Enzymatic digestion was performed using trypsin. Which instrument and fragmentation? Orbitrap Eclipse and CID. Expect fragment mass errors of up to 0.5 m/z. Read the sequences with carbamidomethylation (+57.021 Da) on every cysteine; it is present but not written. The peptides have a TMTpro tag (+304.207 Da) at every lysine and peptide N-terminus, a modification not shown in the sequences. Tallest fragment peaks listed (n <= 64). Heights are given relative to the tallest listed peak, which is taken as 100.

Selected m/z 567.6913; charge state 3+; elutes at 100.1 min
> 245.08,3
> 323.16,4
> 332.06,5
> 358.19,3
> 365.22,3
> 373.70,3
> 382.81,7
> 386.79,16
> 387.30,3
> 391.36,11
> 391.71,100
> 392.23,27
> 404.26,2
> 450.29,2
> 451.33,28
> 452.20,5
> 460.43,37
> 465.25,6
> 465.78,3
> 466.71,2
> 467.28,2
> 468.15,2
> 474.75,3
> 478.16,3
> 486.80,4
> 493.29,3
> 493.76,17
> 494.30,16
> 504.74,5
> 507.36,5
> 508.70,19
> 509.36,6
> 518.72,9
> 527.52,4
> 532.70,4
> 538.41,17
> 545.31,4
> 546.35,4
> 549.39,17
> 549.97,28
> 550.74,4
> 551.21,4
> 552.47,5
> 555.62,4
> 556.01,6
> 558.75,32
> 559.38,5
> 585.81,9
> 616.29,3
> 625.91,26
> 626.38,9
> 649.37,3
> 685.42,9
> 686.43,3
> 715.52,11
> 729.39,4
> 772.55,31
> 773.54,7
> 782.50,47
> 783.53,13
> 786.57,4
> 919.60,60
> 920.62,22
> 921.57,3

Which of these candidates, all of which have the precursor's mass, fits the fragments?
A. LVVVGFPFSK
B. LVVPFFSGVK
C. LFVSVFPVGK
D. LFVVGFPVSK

Option A. How many b and y ions does each candidate match? 11 for A, 4 for B, 2 for C and 2 for D.

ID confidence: firm
Peak labels:
386.79 b5^2+
391.71 y4^2+
451.33 y1
452.20 y1 isotope
460.43 b6^2+
465.25 y5^2+
493.76 y6^2+
508.70 b7^2+
538.41 y2
625.91 b9^2+
685.42 y3
686.43 y3 isotope
715.52 b4
772.55 b5
773.54 b5 isotope
782.50 y4
783.53 y4 isotope
919.60 b6
920.62 b6 isotope